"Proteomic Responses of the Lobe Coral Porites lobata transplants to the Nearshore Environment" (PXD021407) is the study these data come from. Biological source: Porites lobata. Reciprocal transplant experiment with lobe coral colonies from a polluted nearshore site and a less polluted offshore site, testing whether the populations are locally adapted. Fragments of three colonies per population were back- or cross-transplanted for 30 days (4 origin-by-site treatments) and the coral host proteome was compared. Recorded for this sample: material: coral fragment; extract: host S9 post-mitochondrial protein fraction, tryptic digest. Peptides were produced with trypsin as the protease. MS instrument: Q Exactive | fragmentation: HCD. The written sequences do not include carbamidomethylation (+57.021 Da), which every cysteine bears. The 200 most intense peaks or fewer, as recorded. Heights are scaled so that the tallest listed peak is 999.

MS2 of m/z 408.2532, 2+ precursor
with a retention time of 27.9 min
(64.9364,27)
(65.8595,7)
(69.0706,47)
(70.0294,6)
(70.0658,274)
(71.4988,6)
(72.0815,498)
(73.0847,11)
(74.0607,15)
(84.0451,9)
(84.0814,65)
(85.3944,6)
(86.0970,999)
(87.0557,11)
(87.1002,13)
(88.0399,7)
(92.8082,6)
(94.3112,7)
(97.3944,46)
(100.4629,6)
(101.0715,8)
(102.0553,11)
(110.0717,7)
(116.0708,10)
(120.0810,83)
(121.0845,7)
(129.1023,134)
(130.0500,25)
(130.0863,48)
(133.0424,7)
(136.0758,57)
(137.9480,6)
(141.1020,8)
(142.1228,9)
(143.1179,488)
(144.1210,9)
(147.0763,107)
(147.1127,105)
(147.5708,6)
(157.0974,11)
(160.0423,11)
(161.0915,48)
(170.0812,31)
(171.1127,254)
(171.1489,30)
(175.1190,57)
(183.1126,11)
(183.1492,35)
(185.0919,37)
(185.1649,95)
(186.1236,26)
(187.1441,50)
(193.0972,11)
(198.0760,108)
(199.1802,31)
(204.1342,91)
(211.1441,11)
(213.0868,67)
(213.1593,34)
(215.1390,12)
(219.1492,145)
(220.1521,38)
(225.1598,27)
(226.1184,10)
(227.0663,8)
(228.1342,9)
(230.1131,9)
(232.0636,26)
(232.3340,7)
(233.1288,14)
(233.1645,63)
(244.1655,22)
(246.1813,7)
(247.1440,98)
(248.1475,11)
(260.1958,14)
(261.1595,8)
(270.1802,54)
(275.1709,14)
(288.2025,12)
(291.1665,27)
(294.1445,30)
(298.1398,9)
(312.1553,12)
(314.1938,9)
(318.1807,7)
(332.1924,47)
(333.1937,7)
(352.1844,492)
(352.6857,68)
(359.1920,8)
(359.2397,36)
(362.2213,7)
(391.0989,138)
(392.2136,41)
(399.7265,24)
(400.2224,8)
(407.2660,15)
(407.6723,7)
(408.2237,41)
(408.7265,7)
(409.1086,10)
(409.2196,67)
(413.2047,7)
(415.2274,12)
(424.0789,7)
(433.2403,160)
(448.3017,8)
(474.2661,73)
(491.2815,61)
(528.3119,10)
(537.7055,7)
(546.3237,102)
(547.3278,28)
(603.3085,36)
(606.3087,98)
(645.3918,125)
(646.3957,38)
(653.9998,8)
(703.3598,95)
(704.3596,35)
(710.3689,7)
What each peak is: 147.11 -> y1 +K, 204.13 -> y2 +G, 275.17 -> y3 +A, 332.19 -> y4 +G, 433.24 -> y5 +T, 546.32 -> y6 +L, 645.39 -> y7 +V, 171.11 -> b2 +AV, 270.18 -> b3 +V, 129.10 -> y1-H2O, 130.09 -> y1-NH3, 186.12 -> y2-H2O, 415.23 -> y5-H2O, 528.31 -> y6-H2O, 314.19 -> y7-H2O 2+, 143.12 -> a2, 185.16 -> int VL-CO, 187.14 -> int LT-CO, 213.16 -> int VL, 215.14 -> int LT, 230.11 -> int TGA, 72.08 -> imm. V, 74.06 -> imm. T, 84.08 -> imm. K-NH3, 86.10 -> imm. L/I, 73.08 -> imm. V isotope, 87.10 -> imm. L/I isotope, 144.12 -> a2 isotope, 333.19 -> y4 isotope, 547.33 -> y6 isotope, 646.40 -> y7 isotope
Proposed peptide: AVVLTGAGK, probability 0.99
Chemical formula: C36H66N10O11
Precursor mass error: +0.7 ppm
Intensity explained: 52%
Cleavages seen: 7 of 8
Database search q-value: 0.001
Organism: Porites lobata